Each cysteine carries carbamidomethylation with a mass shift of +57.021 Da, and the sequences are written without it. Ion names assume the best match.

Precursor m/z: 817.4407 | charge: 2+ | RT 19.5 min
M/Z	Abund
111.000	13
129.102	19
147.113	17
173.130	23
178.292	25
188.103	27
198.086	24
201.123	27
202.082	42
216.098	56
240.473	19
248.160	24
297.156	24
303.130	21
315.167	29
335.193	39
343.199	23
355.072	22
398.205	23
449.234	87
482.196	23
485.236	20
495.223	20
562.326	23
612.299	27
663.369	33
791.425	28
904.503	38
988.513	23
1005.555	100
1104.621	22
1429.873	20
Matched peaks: 147.113: y1 | 248.160: y2 | 335.193: y3 | 449.234: y4 | 562.326: y5 | 663.369: y6 | 791.425: y7 | 904.503: y8 | 1005.555: y9 | 1104.621: y10 | 201.123: b2 | 315.167: b3 | 129.102: y1-H2O | 297.156: b3-H2O | 398.205: b4-H2O | 612.299: b6-NH3 | 173.130: a2 | 188.103: internal NT-CO | 198.086: internal NT-H2O | 202.082: internal SN | 216.098: internal NT | 303.130: internal SNT | 343.199: internal TLQ
Peptide: LSNTNVTLQTINSTK - 0.99
Precursor mass error: -0.9 ppm
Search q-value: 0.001
Residues the ladder does not order: L1-S2, T4-N5

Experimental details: Material from Xenopus laevis was analysed. Conditions of this sample: material: egg extract replicating chromatin; fraction: band 05. Protease for the digest: trypsin. The spectra were recorded on Orbitrap Fusion Lumos.